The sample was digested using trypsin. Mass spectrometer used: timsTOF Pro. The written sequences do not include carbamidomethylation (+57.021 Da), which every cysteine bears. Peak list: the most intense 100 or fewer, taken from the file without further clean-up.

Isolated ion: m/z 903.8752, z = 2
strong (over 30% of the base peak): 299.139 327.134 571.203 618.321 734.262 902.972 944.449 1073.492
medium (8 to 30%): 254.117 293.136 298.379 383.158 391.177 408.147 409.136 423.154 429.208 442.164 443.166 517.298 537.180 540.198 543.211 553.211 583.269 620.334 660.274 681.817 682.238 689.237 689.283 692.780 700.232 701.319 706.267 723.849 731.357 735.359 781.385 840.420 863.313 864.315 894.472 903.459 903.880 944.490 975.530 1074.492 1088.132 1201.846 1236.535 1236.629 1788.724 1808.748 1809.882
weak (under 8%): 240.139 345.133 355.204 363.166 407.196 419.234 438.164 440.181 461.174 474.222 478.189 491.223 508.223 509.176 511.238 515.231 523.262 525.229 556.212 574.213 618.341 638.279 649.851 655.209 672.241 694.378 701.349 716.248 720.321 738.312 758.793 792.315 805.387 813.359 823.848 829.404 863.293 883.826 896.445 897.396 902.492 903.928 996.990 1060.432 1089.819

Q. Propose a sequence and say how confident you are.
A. YYDEYEYYNLTDR 0.99

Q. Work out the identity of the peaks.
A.
a2	299.139
b4	571.203
y5	618.321
y8	1073.492
b5	734.262
y7	944.449
b2	327.134
b6	863.313
b3	442.164
a4	543.211
parent++	903.880
int. DEYE	537.180
b6 M+1	864.315
y6	781.385
b3 M+1	443.166
y8 M+1	1074.492